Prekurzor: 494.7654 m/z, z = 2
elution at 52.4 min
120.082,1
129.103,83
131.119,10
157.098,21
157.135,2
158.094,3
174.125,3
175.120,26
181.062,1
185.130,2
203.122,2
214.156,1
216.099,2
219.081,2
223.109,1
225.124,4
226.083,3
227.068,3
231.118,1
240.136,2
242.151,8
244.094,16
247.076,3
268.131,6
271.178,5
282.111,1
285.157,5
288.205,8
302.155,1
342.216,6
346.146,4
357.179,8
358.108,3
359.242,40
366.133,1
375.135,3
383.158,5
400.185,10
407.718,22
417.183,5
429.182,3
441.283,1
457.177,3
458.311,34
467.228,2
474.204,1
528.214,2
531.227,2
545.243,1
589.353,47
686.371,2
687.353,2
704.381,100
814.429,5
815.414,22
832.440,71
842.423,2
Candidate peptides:
  (+43.01)-IQDMVAIR - 0.85
Order not shown by the fragments: none
Peak identities: 129.103 a(1), 157.098 b(1), 157.135 int AI-CO, 158.094 y(1)-NH3, 175.120 y(1), 185.130 int AI, 203.122 int MV-CO, 216.099 int QD-CO, 219.081 int DM-CO, 231.118 int MV, 244.094 int QD, 247.076 int DM, 268.131 b(2)-NH3, 271.178 y(2)-NH3, 285.157 b(2), 288.205 y(2), 302.155 int MVA, 342.216 y(3)-NH3, 346.146 int DMV, 359.242 y(3), 375.135 int QDM, 383.158 b(3)-NH3, 400.185 b(3), 407.718 y(7)-H2O++, 417.183 int DMVA, 441.283 y(4)-NH3, 458.311 y(4), 474.204 int QDMV, 531.227 b(4), 589.353 y(5), 686.371 y(6)-H2O, 687.353 y(6)-NH3, 704.381 y(6), 815.414 y(7)-NH3, 832.440 y(7)

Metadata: Digestion protease: trypsin. Acquired on Orbitrap Exploris 480 with HCD.